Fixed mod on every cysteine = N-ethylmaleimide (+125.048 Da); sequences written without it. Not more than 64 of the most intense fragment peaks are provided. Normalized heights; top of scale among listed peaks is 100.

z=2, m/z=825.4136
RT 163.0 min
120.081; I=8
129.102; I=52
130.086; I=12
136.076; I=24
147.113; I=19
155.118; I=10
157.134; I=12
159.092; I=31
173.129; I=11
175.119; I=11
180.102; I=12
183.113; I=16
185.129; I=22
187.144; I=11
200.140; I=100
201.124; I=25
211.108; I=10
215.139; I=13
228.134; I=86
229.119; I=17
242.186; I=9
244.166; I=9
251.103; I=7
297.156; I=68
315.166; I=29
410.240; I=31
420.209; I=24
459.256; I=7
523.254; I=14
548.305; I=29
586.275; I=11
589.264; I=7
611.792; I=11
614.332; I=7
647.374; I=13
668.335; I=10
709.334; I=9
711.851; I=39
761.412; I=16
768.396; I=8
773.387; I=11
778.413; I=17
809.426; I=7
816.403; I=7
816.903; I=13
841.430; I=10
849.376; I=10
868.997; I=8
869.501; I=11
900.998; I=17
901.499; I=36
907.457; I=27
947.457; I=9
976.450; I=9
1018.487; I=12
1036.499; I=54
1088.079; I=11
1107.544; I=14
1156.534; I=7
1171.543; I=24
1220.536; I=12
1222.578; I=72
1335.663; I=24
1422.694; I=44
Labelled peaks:
y1 147.113
y4 420.209
y5 548.305
y6 647.374
y7 778.413
y8 907.457
y9 1036.499
y10 1222.578
y10^2 611.792
y11 1335.663
y11^2 668.335
y12 1422.694
y12^2 711.851
y13^2 768.396
b2 228.134
b3 315.166
b5 614.332
y1-18 129.102
y1-17 130.086
y9-18 1018.487
b2-17 211.108
b3-18 297.156
b4-18 410.240
a2 200.140
parent-18^2 816.403
parent-17^2 816.903
internal LS-28 173.129
internal LS-18 183.113
internal LS 201.124
immonium W 159.092
Peptide: NLSLWEEMVKGSEK
Certainty: 0.99
Elemental formula: C72H116N18O24S; Explained intensity: 68%; Cleavages seen: 11 of 13; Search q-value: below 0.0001; Source protein: Bifunctional glutamate/proline--tRNA ligase (GluProRS, P28668); Position in protein: 325-338; Neutral mass: 1648.813 Da

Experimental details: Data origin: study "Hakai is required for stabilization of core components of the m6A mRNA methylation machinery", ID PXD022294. organism=Drosophila melanogaster. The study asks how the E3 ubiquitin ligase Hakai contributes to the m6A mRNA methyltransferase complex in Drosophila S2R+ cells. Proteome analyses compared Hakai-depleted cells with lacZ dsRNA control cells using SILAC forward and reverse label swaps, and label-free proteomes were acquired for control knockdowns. Sample details: strain: S2R+; material: cells; genotype: control knockdown (lacZ dsRNA). Cleavage enzyme: trypsin. Instrument and fragmentation method: Q Exactive Plus, HCD.